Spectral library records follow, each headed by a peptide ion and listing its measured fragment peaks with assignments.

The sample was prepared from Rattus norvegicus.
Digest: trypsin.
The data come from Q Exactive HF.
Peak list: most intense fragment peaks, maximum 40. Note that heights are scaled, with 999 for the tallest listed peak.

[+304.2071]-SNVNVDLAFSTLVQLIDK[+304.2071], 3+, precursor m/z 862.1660
#1 120.081 188 = imm(F)
#2 230.170 51
#3 305.215 59 = whole tag
#4 348.257 71
#5 418.299 68
#6 451.320 300 = y1
#7 452.279 54 = y5-NH3++
#8 506.290 50 = b2
#9 531.382 50
#10 566.347 383 = y2
#11 605.359 128 = b3
#12 644.467 66
#13 679.432 399 = y3
#14 695.401 58
#15 719.401 269 = b4
#16 757.551 51
#17 792.515 229 = y4
#18 818.469 333 = b5
#19 867.449 45
#20 903.548 87 = y5-NH3
#21 916.471 101 = b6-NH3
#22 920.574 160 = y5
#23 929.600 59
#24 933.496 894 = b6
#25 1019.643 149 = y6
#26 1046.580 724 = b7
#27 1092.617 43
#28 1117.618 999 = b8
#29 1205.700 48
#30 1264.687 219 = b9
#31 1333.706 57 = b10-H2O
#32 1351.715 49 = b10
#33 1417.825 86
#34 1434.756 49 = b11-H2O
#35 1449.891 82
#36 1462.856 53
#37 1467.874 198 = y10
#38 1524.938 95
#39 1547.838 75 = b12-H2O
#40 1622.990 915
Match probability: 99%

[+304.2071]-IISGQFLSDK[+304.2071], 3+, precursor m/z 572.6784
#1 120.081 952 = imm(F)
#2 145.061 63 = internal SG
#3 162.087 77
#4 173.128 24 = internal IS-CO
#5 186.087 76 = internal GQ
#6 201.123 34 = internal IS
#7 230.170 52
#8 231.113 27
#9 233.165 66
#10 273.119 59 = internal SGQ
#11 288.134 25
#12 305.214 79 = whole tag
#13 337.730 24
#14 388.289 41
#15 390.303 58 = a1
#16 418.298 333 = b1
#17 451.320 297 = y1
#18 530.325 25
#19 531.382 408 = b2
#20 566.347 270 = y2
#21 600.404 107 = b3-H2O
#22 618.414 283 = b3
#23 635.368 39 = y3-H2O
#24 652.376 33
#25 653.379 796 = y3
#26 657.425 110 = b4-H2O
#27 663.363 23
#28 675.436 212 = b4
#29 692.462 173
#30 717.425 37
#31 748.452 26 = y4-H2O
#32 766.463 165 = y4
#33 775.499 166 = a5
#34 785.482 28 = b5-H2O
#35 802.491 42
#36 803.494 999 = b5
#37 913.532 35 = y5
#38 922.568 87 = a6
#39 933.535 25 = b6-NH3
#40 950.563 267 = b6
Match probability: 99%